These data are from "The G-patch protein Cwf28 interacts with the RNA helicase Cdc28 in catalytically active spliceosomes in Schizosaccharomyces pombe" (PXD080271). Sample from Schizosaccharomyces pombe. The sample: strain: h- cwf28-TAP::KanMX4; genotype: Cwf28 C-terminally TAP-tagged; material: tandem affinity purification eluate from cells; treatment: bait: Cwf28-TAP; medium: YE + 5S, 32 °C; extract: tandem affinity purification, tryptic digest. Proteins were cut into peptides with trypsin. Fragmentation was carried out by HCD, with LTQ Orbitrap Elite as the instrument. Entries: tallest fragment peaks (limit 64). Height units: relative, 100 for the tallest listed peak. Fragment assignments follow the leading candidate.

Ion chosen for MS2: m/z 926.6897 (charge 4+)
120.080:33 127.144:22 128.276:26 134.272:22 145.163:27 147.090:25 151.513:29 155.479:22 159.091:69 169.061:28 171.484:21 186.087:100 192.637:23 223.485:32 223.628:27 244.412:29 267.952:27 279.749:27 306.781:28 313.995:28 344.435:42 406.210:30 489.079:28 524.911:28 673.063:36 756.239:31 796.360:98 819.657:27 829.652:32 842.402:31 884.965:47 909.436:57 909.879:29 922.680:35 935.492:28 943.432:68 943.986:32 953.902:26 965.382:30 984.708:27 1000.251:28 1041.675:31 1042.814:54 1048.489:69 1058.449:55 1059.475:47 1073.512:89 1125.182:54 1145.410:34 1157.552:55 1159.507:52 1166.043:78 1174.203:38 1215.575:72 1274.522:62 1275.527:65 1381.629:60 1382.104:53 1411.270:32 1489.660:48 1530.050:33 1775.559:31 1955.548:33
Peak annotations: 796.360 = y6 | 943.432 = y7 +F | 1058.449 = y8 +D | 1159.507 = y9 +T | 1274.522 = y10 +D | 186.087 = b2 +AN | 1166.043 = b20(2+) | 1215.575 = b21(2+) +V | 169.061 = b2-17 | 1157.552 = b20-17(2+) | 1489.660 = b26-17(2+) | 120.080 = imm(F) | 159.091 = imm(W) | 1275.527 = y10 isotope
Matches: {"ANFTQPGGDHLTLLHIWNEWVDTDFSYNWAR": "60%", "other": "40%"}